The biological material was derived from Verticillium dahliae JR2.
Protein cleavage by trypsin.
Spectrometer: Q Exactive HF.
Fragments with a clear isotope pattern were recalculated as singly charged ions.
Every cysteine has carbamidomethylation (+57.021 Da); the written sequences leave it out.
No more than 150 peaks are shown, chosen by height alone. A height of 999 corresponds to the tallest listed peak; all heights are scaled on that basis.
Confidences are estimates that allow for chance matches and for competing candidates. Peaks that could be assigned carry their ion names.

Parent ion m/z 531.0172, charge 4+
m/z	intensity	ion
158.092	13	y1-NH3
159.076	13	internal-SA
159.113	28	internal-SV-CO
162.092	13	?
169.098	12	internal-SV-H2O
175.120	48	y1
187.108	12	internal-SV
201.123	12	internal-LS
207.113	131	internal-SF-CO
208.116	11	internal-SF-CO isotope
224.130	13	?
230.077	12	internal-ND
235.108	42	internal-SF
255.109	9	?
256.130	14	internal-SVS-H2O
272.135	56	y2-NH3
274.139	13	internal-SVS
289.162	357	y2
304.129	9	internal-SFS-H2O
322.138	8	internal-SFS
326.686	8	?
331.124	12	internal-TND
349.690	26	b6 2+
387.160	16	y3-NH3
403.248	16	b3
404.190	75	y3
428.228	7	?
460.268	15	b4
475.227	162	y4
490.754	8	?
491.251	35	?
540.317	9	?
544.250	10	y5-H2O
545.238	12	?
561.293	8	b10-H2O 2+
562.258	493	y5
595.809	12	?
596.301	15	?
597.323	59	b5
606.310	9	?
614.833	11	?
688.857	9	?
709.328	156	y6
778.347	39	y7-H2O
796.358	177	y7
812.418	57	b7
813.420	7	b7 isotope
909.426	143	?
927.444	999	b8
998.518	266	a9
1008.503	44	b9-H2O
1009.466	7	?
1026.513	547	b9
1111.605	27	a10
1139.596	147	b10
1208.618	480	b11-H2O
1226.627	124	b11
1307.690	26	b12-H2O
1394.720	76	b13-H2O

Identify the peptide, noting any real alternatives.
- RFVGHTNDVLSVSFSADNR (confidence 0.99)

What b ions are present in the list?
b3, b4, b5, b6, b7, b8, b9, b10 and b11.

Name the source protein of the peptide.
Uncharacterized protein (BJF96_g993, A0A2J8FT54), residues 100 to 118.